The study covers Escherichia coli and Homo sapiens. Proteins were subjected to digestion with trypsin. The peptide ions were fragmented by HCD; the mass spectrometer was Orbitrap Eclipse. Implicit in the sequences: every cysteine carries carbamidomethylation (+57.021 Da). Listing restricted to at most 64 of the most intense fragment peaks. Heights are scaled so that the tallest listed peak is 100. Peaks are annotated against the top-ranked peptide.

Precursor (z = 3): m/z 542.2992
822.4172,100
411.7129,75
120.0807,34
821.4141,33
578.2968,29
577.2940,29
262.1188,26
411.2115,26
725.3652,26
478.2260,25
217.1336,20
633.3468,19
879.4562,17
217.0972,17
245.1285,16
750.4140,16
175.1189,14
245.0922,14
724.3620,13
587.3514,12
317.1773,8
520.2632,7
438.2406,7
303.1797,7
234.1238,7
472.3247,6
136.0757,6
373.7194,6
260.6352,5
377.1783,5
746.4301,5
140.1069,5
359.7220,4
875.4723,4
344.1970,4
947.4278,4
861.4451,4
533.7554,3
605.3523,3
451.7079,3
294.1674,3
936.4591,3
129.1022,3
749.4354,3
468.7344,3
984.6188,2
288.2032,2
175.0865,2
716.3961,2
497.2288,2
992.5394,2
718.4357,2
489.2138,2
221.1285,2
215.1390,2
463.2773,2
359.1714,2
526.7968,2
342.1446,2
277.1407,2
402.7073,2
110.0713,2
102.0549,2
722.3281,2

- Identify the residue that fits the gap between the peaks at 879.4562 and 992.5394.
  The residue matching the gap of 113.0832 is leucine or isoleucine (L/I), residue mass 113.0841.

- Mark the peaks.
    175.1189 y1
  288.2032 y2
  472.3247 y3
  587.3514 y4
  750.4140 y5
  879.4562 y6
  992.5394 y7
  294.1674 b2
  520.2632 b4
  260.6352 b4^2
  633.3468 b5
  317.1773 b5^2
  746.4301 b6
  373.7194 b6^2
  875.4723 b7
  438.2406 b7^2
  861.4451 y6-18
  277.1407 b2-17
  605.3523 a5
  718.4357 a6
  102.0549 imm E
  110.0713 imm H
  136.0757 imm Y

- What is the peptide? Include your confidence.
  HRPELIEYDK[Propionyl]LR - 0.90

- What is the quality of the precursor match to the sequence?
  The calculated value is m/z 542.2984, and the resulting error is +1.5 ppm.